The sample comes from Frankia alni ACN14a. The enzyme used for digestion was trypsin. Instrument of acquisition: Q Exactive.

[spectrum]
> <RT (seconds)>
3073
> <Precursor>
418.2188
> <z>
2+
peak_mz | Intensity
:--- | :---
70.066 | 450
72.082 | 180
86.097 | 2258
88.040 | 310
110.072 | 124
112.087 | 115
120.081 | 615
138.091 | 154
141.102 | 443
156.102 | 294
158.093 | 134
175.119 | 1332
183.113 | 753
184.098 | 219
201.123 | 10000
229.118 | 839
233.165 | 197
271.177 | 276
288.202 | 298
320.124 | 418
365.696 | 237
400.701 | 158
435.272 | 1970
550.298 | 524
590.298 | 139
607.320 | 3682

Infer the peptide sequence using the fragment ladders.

The 2+ precursor ion, m/z 418.2188, has neutral mass 834.423 Da.

From a start of water plus a proton (19.018), the y ions read from the C-terminal end:
y1 175.119: +156.101 = R
y2 288.202: +113.083 = L/I
y3 435.272: +147.070 = F
y4 550.298: +115.026 = D
y5 607.320: +57.022 = G
From the last y ion to the intact peptide (MH+): 228.11 = a gap that fits D + L/I, or E + V, or M + P (order open)

From these steps alone: <228.11>GDFLR. Read L as L or I.

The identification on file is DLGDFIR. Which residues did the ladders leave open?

228.11 = DL (calculated 228.111)
Peptide mass: 834.424 Da (calculated).

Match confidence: confident, 99%
Fragment annotation:
201.123 a2
607.320 y5
86.097 immonium L/I
435.272 y3
175.119 y1
229.118 b2
120.081 immonium F
550.298 y4
320.124 int GDF
88.040 a1
288.202 y2
271.177 y2-NH3
590.298 y5-NH3
158.093 y1-NH3
112.087 immonium R-NH3